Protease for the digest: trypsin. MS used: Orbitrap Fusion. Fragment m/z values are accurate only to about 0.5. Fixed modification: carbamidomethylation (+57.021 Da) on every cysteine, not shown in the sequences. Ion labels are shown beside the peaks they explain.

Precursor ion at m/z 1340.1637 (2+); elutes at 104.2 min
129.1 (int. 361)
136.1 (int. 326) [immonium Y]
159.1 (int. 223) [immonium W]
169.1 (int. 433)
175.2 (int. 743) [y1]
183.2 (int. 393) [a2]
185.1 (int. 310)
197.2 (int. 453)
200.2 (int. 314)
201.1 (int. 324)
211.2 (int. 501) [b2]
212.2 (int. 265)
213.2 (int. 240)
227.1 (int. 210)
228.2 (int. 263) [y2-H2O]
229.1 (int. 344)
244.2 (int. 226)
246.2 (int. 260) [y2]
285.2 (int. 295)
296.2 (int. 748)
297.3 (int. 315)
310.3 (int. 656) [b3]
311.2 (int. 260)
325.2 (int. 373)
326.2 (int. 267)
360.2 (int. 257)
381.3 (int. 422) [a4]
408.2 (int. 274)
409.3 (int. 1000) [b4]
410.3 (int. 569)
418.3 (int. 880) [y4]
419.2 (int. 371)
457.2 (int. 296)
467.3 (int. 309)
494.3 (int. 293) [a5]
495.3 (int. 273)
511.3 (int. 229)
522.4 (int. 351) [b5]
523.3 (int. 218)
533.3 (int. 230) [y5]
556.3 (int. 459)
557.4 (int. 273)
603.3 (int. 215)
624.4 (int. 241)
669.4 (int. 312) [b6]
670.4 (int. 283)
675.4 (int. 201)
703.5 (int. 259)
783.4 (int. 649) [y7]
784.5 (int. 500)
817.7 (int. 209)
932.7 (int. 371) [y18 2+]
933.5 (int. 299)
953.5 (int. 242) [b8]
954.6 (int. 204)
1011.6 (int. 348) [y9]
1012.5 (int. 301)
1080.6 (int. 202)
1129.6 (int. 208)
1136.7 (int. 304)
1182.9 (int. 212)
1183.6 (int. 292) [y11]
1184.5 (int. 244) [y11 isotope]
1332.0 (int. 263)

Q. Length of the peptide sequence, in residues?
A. Residue count: 25.

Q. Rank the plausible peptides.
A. LPVVLFFHGGGWSVGDLDSYDATAR
Probability: 99%

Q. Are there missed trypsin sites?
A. No.